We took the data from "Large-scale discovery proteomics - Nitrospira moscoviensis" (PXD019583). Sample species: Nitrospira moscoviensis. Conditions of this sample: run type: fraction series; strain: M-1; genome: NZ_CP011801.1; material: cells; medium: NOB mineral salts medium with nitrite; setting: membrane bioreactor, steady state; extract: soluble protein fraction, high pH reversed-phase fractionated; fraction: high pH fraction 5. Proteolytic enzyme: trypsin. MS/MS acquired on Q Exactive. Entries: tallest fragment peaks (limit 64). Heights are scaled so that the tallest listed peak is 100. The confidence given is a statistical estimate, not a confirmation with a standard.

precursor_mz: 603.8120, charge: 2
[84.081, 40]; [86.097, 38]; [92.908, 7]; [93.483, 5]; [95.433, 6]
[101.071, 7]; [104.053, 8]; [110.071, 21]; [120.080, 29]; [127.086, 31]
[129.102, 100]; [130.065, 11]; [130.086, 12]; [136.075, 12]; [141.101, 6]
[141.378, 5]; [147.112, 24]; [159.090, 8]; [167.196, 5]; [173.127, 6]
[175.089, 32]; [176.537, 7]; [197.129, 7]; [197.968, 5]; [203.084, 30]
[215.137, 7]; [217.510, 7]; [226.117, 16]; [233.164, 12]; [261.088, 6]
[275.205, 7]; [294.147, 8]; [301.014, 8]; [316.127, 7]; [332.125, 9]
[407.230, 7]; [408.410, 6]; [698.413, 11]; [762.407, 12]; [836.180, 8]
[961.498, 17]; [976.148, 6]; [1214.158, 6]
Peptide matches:
1) AMEIGAQVIM(ox)K (prob. 99%)
Calculated mass: 1205.6148 Da
Error: -4.4 ppm
Share of listed intensity explained: 55%
Bonds covered: 6 of 10
Protein match: Uridylate kinase (pyrH, A0A0K2GB29)
Taxon: Nitrospira moscoviensis
Stretches of unproven order: A1-M2, G5-V8
Interpreted peaks: {"y1-H2O": 129.102, "imm K-NH3": 84.081, "imm L/I": 86.097, "a2": 175.089, "b2": 203.084, "y1": 147.112, "y1-NH3": 130.086, "y7": 762.407, "y7-CH4SO": 698.413, "b3": 332.125, "y2": 294.147, "imm M": 104.053, "y3": 407.230, "imm Q": 101.071}